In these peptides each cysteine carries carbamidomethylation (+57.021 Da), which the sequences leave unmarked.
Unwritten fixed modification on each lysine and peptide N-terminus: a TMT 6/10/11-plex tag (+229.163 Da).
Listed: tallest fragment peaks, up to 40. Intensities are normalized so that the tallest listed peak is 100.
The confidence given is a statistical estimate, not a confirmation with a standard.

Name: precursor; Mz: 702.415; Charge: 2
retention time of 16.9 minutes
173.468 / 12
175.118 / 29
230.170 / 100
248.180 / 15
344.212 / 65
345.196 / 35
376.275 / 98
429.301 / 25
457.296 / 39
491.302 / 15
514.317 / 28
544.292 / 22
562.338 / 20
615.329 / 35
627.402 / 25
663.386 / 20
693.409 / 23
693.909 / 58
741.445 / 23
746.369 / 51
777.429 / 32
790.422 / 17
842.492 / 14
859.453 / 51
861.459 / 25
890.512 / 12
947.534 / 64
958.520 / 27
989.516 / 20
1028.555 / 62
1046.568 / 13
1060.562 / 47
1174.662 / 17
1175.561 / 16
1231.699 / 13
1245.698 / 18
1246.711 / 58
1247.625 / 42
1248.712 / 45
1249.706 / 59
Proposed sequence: NIGLNTADK
Confidence in the match: 99%
Other possibilities: -
Matched intensity: 48%
Bond coverage: 8 of 8
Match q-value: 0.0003
Source protein: RNA recognition motif-containing protein (CTHT_0044440, G0S940)
Location: 9-17
Taxon: Chaetomium thermophilum
Residues the ladder does not order: none
Assignments: 230.170 [intact tag], 344.212 [b1], 376.275 [y1], 429.301 [a2], 457.296 [b2], 491.302 [y2], 514.317 [b3], 562.338 [y3], 627.402 [b4], 663.386 [y4], 693.409 [parent-H2O++], 741.445 [b5], 777.429 [y5], 842.492 [b6], 890.512 [y6], 947.534 [y7], 1028.555 [b8]

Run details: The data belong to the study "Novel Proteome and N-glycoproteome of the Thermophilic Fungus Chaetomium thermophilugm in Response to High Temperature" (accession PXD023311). Sample origin: Thermochaetoides thermophila. Conditions of this sample: strain: CGMCC 3.17990; material: mycelium; medium: CCM medium; time: 3 days growth; temperature: 30, 50 and 55 °C mixed in one TMT set; fraction: 6. Protease for the digest: trypsin. Fragmentation: HCD; instrument: Q Exactive Plus.